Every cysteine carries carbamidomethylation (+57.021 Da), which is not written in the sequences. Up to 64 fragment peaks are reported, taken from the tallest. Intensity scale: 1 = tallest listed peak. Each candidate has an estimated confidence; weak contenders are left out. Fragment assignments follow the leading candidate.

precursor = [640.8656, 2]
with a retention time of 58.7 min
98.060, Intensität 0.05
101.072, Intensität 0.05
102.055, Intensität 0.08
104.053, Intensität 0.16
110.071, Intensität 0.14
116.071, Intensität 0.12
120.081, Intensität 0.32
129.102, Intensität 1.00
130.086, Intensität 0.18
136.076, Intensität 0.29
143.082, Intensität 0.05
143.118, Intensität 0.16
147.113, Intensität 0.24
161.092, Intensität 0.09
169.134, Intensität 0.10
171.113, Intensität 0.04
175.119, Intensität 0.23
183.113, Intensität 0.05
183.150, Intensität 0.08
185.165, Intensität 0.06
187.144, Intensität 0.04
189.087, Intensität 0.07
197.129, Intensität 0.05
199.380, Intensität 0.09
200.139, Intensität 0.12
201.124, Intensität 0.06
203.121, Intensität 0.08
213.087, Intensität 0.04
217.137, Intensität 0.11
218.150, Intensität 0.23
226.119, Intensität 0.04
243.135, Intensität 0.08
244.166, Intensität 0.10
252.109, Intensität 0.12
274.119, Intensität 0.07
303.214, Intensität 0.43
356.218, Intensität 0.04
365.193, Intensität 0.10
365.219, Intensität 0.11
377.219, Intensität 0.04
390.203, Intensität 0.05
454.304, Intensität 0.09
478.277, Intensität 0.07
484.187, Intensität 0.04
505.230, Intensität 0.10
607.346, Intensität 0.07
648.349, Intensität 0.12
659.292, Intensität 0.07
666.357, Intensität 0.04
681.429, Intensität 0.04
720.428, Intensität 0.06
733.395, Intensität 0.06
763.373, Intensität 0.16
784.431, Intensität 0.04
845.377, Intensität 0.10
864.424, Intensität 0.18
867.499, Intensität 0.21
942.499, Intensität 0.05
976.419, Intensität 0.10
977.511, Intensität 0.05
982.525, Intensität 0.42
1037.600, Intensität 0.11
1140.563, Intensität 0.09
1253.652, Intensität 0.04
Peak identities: imm E 102.055 | imm F 120.081 | y1-H2O 129.102 | y1-NH3 130.086 | a2 143.118 | y1 147.113 | b2 171.113 | y2-H2O 200.139 | y2-NH3 201.124 | y2 218.150 | int(IEL) 356.218 | y3 365.219 | int(FIE) 390.203 | int(DFIE) 505.230 | y5 607.346 | y6 720.428 | y7 867.499 | y8 982.525
Proposed peptide: VAKDFIELFAK
Confidence in the match: 99%
Calculated monoisotopic mass: 1279.7176 Da | Share of listed intensity explained: 44% | Cleavages seen: 8 of 10 | Precursor neutral mass: 1279.717 Da | Residues the ladder does not order: V1-A2, E7-L8
Another precursor seems to contribute: STIGGHLLYLTDMVDKR, charge 3, m/z 640.34; its peaks: y1 175.119 | b2 189.087 | y2 303.214 | y5 648.349 | b7 666.357 | y6 763.373 | y7 864.424 | b9 942.499 | y8 977.511 | y10 1253.652

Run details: Organism of origin: Schistosoma mansoni. Experimental condition: material: esophageal fragment; time: adult, 45 days after mouse infection. Digested with trypsin.